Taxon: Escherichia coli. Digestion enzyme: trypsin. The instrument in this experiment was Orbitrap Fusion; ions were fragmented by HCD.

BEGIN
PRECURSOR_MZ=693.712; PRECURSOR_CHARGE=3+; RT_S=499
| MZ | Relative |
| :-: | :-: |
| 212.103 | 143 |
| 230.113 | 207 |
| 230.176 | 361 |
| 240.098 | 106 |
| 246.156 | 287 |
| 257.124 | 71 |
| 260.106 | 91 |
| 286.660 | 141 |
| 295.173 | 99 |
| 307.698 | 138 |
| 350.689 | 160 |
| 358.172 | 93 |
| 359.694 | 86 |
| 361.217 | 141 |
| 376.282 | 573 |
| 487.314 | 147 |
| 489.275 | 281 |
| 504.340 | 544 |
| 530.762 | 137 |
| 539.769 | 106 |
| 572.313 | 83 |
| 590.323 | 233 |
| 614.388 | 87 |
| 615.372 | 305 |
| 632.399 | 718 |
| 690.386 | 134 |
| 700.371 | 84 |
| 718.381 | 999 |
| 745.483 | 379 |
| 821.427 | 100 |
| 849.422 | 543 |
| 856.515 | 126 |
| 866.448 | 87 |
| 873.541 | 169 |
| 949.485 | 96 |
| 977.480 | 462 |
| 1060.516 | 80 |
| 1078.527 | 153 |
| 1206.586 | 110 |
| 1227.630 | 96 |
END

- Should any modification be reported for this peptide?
  Yes. Present: a TMT 6/10/11-plex tag on the N-terminus and a TMT 6/10/11-plex tag on K13.

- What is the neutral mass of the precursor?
  With 1.00728 as the proton mass, (m/z − 1.00728) × 3 = 2078.114 Da.

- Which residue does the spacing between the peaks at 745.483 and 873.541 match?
  Measured gap 128.058 versus residue mass 128.059: a match to glutamine (Q).

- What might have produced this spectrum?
  (+229.16)-MQTQMQTQQIQQK(+229.16) - confident, 99%

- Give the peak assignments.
  212.103: internal QT-H2O; 230.113: internal QT; 257.124: internal QQ; 260.106: internal QM; 358.172: internal QTQ; 361.217: b1; 376.282: y1; 487.314: y2-NH3; 489.275: b2; 504.340: y2; 572.313: b3-H2O; 590.323: b3; 614.388: y3-H2O; 615.372: y3-NH3; 632.399: y3; 690.386: a4; 700.371: b4-H2O; 718.381: b4; 745.483: y4; 821.427: a5; 849.422: b5; 856.515: y5-NH3; 873.541: y5; 949.485: a6; 977.480: b6; 1060.516: b7-H2O; 1078.527: b7; 1206.586: b8

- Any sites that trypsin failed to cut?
  The peptide contains none.

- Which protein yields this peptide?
  Uncharacterized protein YhhA (yhhA, P0ADX7), residues 39 to 51.

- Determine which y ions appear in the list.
  y1, y2, y3, y4 and y5.